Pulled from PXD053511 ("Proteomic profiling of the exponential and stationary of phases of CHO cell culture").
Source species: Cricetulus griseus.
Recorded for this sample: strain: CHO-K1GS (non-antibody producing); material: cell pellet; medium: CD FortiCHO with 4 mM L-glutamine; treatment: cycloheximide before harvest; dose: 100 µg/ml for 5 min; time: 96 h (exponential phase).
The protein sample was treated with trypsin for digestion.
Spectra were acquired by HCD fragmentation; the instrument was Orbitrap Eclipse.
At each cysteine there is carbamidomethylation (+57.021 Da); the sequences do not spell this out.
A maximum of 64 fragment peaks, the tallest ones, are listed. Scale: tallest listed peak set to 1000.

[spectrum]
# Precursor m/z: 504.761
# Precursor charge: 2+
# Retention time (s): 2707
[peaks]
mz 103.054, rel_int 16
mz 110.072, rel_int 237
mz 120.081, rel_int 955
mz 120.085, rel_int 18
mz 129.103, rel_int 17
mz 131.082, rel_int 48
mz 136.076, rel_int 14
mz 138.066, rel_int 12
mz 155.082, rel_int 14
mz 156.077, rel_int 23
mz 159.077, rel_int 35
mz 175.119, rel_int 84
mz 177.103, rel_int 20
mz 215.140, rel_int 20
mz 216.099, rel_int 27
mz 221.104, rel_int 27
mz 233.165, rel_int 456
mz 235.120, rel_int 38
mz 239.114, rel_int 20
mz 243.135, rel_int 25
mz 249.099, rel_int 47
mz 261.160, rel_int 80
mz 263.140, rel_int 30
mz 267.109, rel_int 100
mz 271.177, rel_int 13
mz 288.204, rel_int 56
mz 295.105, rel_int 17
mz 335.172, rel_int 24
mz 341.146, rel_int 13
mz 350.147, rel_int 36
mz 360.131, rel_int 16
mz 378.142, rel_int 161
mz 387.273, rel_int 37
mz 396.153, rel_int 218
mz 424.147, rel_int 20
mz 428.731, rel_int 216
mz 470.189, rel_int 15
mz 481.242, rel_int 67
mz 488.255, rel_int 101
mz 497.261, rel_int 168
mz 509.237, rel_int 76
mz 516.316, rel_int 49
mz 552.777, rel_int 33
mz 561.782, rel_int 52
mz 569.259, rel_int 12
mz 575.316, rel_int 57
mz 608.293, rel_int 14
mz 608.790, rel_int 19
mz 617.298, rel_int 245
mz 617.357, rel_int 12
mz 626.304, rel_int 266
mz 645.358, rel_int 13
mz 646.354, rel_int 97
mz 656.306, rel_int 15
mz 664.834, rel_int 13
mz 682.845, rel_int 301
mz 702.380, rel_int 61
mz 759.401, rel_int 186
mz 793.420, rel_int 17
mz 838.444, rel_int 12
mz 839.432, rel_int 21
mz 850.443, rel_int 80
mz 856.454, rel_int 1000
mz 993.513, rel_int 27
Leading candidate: SAGFASALER
Confidence: fairly high, 95%
Alternative assignments: SAGFASAELR (very low, 5%)
Modified residues: none
Molecular formula: C43H69N13O15
Monoisotopic mass: 1007.5036 Da
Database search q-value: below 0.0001
Source protein: 28S ribosomal protein S28, mitochondrial isoform X2 (Mrps28, A0A8C2MIG0)
Location: 49-58
Organism: Cricetulus griseus
Precursor neutral mass: 1007.507 Da
Order not shown by the fragments: S1-A2, S6-E9
Fragment assignments (top candidate): 175.119 y1; 575.316 y5; 646.354 y6; 793.420 y7; 850.443 y8; 159.077 b2; 216.099 b3; 131.082 a2; 120.081 imm(F)
Likely interfering peptide: FLEEHPGGEEVLR/3 at m/z 504.59, with 261.160 b2; 288.204 y2; 387.273 y3; 516.316 y4; 645.358 y5; 656.306 b5; 702.380 y6; 759.401 y7; 856.454 y8; 993.513 y9